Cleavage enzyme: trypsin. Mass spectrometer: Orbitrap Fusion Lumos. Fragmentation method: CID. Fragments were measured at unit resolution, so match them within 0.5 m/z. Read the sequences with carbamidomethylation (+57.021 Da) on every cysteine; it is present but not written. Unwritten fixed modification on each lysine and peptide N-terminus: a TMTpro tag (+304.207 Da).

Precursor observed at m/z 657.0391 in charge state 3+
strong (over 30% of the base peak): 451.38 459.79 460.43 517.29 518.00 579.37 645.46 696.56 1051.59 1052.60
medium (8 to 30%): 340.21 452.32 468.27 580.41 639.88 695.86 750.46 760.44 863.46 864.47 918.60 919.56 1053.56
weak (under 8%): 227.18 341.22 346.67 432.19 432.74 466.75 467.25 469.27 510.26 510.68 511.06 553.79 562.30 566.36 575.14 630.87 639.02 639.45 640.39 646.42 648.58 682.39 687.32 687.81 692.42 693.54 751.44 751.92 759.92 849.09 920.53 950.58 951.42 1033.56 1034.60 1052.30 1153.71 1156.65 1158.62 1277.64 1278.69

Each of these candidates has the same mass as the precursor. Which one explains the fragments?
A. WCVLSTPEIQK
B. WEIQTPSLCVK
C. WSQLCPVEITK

Option A. Matched b and y ions: 13 for A, 1 for B and 2 for C.

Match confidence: secure
Peak annotations: y1 at 451.38 | y1 isotope at 452.32 | y5 2+ at 459.79 | b5-H2O 2+ at 466.75 | y6 2+ at 510.26 | b6-H2O 2+ at 517.29 | y7 2+ at 553.79 | y2 at 579.37 | y2 isotope at 580.41 | b8 2+ at 639.45 | y3 at 692.42 | y3 isotope at 693.54 | b9 2+ at 695.86 | b3 at 750.46 | b10 2+ at 759.92 | b4 at 863.46 | y5 at 918.60 | b5 at 950.58 | b6-H2O at 1033.56 | b6 at 1051.59 | b8 at 1277.64 | b8 isotope at 1278.69